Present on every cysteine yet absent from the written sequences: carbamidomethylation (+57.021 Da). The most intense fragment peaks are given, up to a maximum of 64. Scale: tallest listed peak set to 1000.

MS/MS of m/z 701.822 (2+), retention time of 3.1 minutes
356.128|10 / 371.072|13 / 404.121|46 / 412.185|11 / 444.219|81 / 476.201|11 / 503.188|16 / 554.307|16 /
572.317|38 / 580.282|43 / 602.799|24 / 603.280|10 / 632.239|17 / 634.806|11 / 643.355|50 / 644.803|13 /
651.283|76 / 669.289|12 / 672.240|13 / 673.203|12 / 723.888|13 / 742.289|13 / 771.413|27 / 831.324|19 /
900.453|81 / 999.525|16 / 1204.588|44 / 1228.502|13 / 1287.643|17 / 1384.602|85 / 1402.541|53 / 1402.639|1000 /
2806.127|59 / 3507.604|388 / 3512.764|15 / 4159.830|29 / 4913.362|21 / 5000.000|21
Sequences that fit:
- NECVEQAKPGDR (prob. 0.99)
Modifications: only the fixed ones
Chemical formula: C55H91N19O22S
Theoretical neutral mass: 1401.6307 Da
Matched intensity: 61%
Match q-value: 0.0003
Fragment annotation: 404.121 b3+, 444.219 y4+, 503.188 b4+, 554.307 y5-H2O+, 572.317 y5+, 580.282 y10++, 632.239 b5+, 643.355 y6+, 644.803 y11++, 742.289 b6-H2O+, 771.413 y7+, 831.324 b7+, 900.453 y8+, 999.525 y9+, 1402.639 p+

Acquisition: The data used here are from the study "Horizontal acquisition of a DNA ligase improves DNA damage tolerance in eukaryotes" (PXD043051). The sample under study is from Adineta vaga. Experimental condition: material: whole animal soluble protein extract. Proteolytic enzyme: trypsin. Note that the instrument was timsTOF Pro.